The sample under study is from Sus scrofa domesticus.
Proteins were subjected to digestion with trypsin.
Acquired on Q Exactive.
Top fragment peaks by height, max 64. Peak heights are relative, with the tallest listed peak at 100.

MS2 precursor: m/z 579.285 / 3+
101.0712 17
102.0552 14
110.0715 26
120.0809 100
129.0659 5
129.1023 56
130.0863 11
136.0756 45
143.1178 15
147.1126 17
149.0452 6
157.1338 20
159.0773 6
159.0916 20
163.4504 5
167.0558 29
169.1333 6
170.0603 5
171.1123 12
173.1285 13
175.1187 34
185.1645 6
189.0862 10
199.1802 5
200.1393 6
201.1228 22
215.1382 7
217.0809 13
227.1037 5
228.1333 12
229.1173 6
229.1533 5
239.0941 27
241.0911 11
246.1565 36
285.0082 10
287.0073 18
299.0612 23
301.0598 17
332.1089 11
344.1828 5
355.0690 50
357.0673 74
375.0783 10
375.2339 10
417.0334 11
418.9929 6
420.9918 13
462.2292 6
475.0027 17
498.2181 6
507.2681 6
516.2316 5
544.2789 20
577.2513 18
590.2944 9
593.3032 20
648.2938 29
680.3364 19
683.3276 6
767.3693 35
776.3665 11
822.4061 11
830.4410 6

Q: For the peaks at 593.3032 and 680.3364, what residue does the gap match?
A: Gap: 87.0332 | Match: serine (S) | Residue mass: 87.0320

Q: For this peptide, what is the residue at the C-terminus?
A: R (arginine).

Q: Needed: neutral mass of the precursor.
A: 1734.833 Da, where the mass equals 3 times (m/z − 1.00728).

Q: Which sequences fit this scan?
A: LGAHQLDSFSSSMTVR, near certain

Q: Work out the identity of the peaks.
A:
101.07  imm(Q)
110.07  imm(H)
120.08  imm(F)
143.12  a_2
171.11  b_2
175.12  y_1
375.23  y_3
507.27  b_5
593.30  y_5
680.34  y_6
767.37  y_7
822.41  b_8

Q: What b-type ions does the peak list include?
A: b2, b5 and b8.

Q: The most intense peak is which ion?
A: m/z 120.0809: imm(F), the immonium ion of phenylalanine.